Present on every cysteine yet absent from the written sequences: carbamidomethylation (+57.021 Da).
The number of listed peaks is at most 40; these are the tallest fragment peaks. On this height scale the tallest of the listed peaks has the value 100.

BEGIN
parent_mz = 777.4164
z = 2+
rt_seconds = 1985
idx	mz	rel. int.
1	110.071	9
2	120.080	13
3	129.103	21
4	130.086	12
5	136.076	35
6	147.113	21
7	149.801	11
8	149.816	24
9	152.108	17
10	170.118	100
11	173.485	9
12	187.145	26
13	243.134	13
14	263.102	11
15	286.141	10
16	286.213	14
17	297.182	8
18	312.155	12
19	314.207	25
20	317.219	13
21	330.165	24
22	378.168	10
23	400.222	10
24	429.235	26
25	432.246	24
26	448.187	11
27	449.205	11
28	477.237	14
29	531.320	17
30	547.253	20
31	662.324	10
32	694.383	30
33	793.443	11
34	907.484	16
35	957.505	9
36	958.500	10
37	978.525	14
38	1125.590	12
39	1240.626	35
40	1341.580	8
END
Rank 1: VK[hydroxyisobutyryl]DFANVYVDAVK
Confidence: highly likely
Next best: none in contention
Modifications: hydroxyisobutyrylation on K2
Elemental formula: C72H112N16O22
Calculated monoisotopic mass: 1552.8137 Da
Matched intensity: 59%
Backbone bonds with an ion: 10 of 12
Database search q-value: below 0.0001
Organism: Mus musculus
Residues whose order the peaks leave open: V1-K2, A11-V12
Fragment matches:
| m/z | ion |
|---|---|
| 147.113 | y1 |
| 317.219 | y3 |
| 432.246 | y4 |
| 531.320 | y5 |
| 694.383 | y6 |
| 793.443 | y7 |
| 907.484 | y8 |
| 978.525 | y9 |
| 1125.590 | y10 |
| 1240.626 | y11 |
| 314.207 | b2 |
| 429.235 | b3 |
| 129.103 | y1-H2O |
| 130.086 | y1-NH3 |
| 297.182 | b2-NH3 |
| 286.213 | a2 |
| 263.102 | DF internal |
| 286.141 | VDA internal |
| 330.165 | K[hydroxyisobutyryl]D internal |
| 378.168 | YVD internal |
| 449.205 | YVDA internal |
| 477.237 | K[hydroxyisobutyryl]DF internal |
| 120.080 | imm(F) |
| 136.076 | imm(Y) |

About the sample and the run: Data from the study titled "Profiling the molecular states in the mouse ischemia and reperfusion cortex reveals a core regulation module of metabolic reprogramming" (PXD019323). This one is from Mus musculus. The peptides result from digestion with trypsin. Instrument: Q Exactive Plus (fragmentation by HCD).